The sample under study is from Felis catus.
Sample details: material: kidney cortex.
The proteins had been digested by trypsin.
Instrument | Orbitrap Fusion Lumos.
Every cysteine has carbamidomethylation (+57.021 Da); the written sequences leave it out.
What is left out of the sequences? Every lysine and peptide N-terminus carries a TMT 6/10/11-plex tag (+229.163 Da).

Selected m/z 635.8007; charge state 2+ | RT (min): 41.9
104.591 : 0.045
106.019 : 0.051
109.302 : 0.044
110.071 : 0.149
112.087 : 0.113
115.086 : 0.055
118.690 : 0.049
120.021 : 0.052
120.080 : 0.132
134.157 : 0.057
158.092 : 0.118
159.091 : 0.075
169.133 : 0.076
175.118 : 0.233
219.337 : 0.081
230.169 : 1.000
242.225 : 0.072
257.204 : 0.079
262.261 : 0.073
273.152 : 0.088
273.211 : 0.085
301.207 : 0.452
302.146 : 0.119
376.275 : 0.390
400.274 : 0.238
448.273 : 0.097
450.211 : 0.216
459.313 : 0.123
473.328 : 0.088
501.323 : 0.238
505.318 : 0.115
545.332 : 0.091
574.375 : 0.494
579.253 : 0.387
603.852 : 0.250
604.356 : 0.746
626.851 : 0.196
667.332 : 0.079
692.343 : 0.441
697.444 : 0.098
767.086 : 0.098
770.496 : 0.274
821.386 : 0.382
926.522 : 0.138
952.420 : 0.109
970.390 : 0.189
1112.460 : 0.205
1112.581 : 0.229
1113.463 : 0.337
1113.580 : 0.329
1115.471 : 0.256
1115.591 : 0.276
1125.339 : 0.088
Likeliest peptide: AFEDEMSGR
Confidence: firm, 99%
Not ruled out: none
PTMs: only the fixed ones; Elemental formula: C50[13C]4H84N13[15N]O19S; Matched intensity: 39%; Cleavages seen: 6 of 8; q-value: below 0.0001; Neutral mass: 1269.587 Da
Peak labels:
* 112.087 = imm. R-NH3
* 120.080 = imm. F
* 158.092 = y1-NH3
* 175.118 = y1
* 230.169 = intact tag
* 273.211 = a1
* 301.207 = b1
* 302.146 = y3-NH3
* 448.273 = b2
* 450.211 = y4
* 579.253 = y5
* 692.343 = b4
* 821.386 = b5
* 952.420 = b6
* 970.390 = y8